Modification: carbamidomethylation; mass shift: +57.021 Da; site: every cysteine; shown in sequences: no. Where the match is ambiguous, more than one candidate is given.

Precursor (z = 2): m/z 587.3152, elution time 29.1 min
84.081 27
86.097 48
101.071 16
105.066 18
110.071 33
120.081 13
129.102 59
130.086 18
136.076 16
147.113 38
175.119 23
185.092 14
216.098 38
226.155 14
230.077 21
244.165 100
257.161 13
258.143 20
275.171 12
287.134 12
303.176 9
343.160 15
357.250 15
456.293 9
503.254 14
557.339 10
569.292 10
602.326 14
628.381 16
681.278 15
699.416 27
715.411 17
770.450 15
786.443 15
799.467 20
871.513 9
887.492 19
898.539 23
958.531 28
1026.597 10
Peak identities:
86.097  imm(L/I)
101.071  imm(Q)
175.119  y1
216.098  b2
287.134  b3
303.176  y2
503.254  y4
602.326  y5
715.411  y6
786.443  y7
887.492  y8
958.531  y9
ID: SQATALVAEQR
P(correct): 0.99
Mass error: +0.8 ppm; Share of listed intensity explained: 30%; Bond coverage: 8 of 10; Precursor neutral mass: 1172.616 Da

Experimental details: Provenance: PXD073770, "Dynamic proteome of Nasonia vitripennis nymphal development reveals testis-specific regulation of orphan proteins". The biological source of the sample is Nasonia vitripennis. Cleavage enzyme: trypsin. Instrument of acquisition: Q Exactive HF.